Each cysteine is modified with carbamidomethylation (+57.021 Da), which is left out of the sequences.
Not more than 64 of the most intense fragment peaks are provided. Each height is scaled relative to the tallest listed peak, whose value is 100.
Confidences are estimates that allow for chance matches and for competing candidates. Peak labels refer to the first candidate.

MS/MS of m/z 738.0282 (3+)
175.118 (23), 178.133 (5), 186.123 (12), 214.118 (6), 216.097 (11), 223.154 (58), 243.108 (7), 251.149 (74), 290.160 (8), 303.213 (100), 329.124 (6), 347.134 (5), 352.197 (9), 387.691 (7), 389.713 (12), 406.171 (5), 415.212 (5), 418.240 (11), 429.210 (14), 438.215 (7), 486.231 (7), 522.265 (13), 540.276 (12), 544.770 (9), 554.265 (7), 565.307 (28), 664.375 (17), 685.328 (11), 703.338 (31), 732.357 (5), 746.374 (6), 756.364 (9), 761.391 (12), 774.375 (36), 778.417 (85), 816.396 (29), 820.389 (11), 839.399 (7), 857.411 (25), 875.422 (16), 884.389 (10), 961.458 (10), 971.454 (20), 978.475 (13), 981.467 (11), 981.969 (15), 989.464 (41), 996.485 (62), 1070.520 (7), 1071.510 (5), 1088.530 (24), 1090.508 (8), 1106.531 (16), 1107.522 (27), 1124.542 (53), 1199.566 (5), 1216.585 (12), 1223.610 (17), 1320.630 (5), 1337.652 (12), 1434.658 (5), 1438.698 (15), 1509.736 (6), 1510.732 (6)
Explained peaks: y1 +R = 175.118; y2 +K = 303.213; y3 +D = 418.240; y4 +F = 565.307; y5 +V = 664.375; y6 +N = 778.417; y6(2+) = 389.713; y7 +W(diox) = 996.485; y8 +Q = 1124.542; y9 +V = 1223.610; y10 +N = 1337.652; y11 +T = 1438.698; y12 +A = 1509.736; y16(2+) = 981.467; b2 +HL = 251.149; b3 +T = 352.197; b5 +ST = 540.276; b6 +Y = 703.338; b7 +A = 774.375; b7(2+) = 387.691; b8 +T = 875.422; b8(2+) = 438.215; b9 +N = 989.464; b10 +V = 1088.530; b10(2+) = 544.770; b11 +Q = 1216.585; b12 +W(diox) = 1434.658; y6-17 = 761.391; y7-18 = 978.475; y8-18 = 1106.531; y8-17 = 1107.522; y8-17(2+) = 554.265; y10-17 = 1320.630; y12-18(2+) = 746.374; b5-18 = 522.265; b6-18 = 685.328; b7-18 = 756.364; b8-18 = 857.411; b8-18(2+) = 429.210; b9-18 = 971.454; b9-18(2+) = 486.231; b10-18 = 1070.520; b10-17 = 1071.510; b11-17 = 1199.566; a2 = 223.154; p-17(3+) = 732.357; int NV-28 = 186.123; int NV = 214.118; int TN = 216.097; int QW(diox) = 347.134; y16(2+) 13C = 981.969; y12 13C = 1510.732
Peptide call: HLTSTYATNVQW(diox)NVFDKR (good)
Modifications: dioxidation on W12
Formula: C98H146N28O31
Mass error: -3.7 ppm
Intensity explained: 90%
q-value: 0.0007
Protein: SusC-like TonB-dependent receptor (Fjoh_0736, A5FLZ8)
Species: Flavobacterium johnsoniae
Precursor neutral mass: 2211.063 Da

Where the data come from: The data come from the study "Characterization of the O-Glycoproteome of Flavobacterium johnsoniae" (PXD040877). Taxonomy: Flavobacterium johnsoniae UW101. Sample conditions: strain: UW101; extract: SDS-PAGE gel bands, trypsin digest. enzyme=trypsin. The measurements were made on Orbitrap Fusion Lumos.